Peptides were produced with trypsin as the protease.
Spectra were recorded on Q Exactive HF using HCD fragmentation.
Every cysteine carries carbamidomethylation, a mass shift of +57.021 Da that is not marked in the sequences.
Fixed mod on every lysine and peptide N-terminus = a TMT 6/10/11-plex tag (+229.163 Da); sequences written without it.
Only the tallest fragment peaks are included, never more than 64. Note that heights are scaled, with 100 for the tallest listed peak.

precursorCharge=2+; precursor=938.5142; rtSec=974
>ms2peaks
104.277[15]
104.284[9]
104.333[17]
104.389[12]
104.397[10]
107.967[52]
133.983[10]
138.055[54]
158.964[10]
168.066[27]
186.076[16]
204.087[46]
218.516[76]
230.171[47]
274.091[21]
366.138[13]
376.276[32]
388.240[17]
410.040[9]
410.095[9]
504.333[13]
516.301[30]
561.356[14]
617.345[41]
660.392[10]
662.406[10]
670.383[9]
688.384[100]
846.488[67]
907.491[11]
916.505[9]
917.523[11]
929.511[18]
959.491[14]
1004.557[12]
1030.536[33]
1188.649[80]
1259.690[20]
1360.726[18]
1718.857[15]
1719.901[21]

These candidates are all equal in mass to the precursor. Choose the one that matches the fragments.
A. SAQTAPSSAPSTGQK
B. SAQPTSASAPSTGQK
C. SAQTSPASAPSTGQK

A, SAQTAPSSAPSTGQK. b and y ion matches: 16 for A, 12 for B and 14 for C.

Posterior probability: 0.99
Explained peaks: 230.171: tag ion | 376.276: y1 | 388.240: b2 | 504.333: y2 | 516.301: b3 | 561.356: y3 | 617.345: b4 | 660.392: a5 | 662.406: y4 | 688.384: b5 | 846.488: y6 | 917.523: y7 | 929.511: prec-H2O++ | 959.491: b8 | 1004.557: y8 | 1030.536: b9 | 1188.649: y10 | 1259.690: y11 | 1360.726: y12